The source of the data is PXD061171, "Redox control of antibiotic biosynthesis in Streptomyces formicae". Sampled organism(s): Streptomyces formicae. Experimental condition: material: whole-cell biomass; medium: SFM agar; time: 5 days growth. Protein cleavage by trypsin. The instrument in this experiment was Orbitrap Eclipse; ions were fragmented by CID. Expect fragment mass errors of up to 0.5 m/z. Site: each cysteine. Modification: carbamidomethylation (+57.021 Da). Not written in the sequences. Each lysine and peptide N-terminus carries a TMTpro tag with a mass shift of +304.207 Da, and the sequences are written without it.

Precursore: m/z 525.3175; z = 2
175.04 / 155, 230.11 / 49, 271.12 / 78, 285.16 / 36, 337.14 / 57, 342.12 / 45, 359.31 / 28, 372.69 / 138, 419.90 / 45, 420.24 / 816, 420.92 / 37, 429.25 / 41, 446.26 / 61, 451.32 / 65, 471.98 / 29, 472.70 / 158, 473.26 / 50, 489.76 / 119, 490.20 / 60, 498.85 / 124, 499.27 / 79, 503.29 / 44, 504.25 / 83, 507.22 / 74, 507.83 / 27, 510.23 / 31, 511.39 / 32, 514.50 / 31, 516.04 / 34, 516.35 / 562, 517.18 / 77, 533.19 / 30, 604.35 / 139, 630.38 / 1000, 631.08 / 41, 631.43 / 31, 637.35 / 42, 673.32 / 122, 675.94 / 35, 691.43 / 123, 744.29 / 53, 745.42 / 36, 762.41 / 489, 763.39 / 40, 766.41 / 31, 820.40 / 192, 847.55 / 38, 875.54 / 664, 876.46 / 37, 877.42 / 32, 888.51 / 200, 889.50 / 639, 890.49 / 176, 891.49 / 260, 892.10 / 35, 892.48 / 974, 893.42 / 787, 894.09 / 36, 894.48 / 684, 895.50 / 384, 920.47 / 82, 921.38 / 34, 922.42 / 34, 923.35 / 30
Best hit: DLASALR [0.99]
Elemental formula: C39[13C]7H81N11[15N]2O14
Monoisotopic mass: 1048.6201 Da
Explained intensity: 42%
Bond coverage: 5 of 6
Stretches of unproven order: L2-A3
Matched peaks: 175.04 is y1, 271.12 is y2-NH3, 342.12 is y3-NH3, 359.31 is y3, 420.24 is b1, 429.25 is y4-NH3, 446.26 is y4, 499.27 is y5-H2O, 516.35 is p-H2O++, 604.35 is b3, 630.38 is y6, 673.32 is b4-H2O, 691.43 is b4, 762.41 is b5, 763.39 is b5 iso1, 847.55 is a6, 875.54 is b6, 876.46 is b6 iso1